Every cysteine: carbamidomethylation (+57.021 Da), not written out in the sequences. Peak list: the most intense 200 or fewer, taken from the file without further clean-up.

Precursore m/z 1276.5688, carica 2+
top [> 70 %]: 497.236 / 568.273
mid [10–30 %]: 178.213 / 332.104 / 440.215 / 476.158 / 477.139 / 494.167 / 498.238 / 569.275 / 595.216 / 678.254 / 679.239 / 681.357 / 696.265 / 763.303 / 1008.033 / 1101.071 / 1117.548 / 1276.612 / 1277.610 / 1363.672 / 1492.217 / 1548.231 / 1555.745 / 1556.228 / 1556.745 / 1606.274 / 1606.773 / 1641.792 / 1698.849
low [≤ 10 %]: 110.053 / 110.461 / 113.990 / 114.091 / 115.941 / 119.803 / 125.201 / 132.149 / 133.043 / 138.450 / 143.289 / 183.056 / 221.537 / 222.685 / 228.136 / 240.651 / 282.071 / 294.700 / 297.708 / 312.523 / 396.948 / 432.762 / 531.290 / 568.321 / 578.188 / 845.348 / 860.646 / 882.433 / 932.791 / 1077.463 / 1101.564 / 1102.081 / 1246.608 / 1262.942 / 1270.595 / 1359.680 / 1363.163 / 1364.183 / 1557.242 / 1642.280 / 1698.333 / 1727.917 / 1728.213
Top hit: none found
Measured neutral mass: 2551.123 Da

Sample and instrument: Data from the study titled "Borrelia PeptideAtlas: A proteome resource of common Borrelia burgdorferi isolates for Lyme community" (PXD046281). The sample is from Borreliella burgdorferi. Recorded for this sample: run type: fraction series; strain: B31-5A4; extract: total proteome, high pH reversed-phase fractionation; fraction: fraction 1.